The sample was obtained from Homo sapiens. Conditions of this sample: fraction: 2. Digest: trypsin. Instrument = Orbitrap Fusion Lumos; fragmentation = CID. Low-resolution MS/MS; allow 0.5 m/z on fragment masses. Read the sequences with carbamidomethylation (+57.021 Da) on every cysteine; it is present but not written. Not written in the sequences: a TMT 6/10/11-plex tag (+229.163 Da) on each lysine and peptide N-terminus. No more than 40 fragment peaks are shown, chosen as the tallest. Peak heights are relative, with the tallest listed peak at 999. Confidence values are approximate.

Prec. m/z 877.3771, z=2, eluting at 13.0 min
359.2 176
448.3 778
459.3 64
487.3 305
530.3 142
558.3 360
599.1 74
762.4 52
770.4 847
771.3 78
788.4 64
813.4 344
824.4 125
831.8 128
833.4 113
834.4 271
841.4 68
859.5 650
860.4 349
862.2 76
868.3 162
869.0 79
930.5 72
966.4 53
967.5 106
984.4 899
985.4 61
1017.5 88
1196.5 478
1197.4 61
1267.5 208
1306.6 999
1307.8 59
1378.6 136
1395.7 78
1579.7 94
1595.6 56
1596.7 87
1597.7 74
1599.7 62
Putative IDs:
1) EQAPDCSSSDGSER (secure, 99%)
Chemical formula: C64[13C]4H109N20[15N]O31S
Precursor mass error: -1.5 ppm
Bond coverage: 8 of 13
Source protein: Enhancer of filamentation 1 (NEDD9, Q14511)
Measured neutral mass: 1752.740 Da
Order not fixed by the main ion series: P4-D5, S8-D10, G11-E13
Annotated peaks:
b10: 1306.6
y9: 984.4
b5: 770.4
y4: 448.3
y11: 1196.5
b3: 558.3
b2: 487.3
y12: 1267.5
b1: 359.2
precursor-H2O++: 868.3
a3: 530.3
y13-NH3: 1378.6
y8: 824.4
y9-NH3: 967.5
b13: 1579.7
b7: 1017.5
b5 M+1: 771.3
y13: 1395.7
y11++: 599.1
b6: 930.5
a2: 459.3
y11 M+1: 1197.4
y9 M+1: 985.4
b10 M+1: 1307.8
y9-H2O: 966.4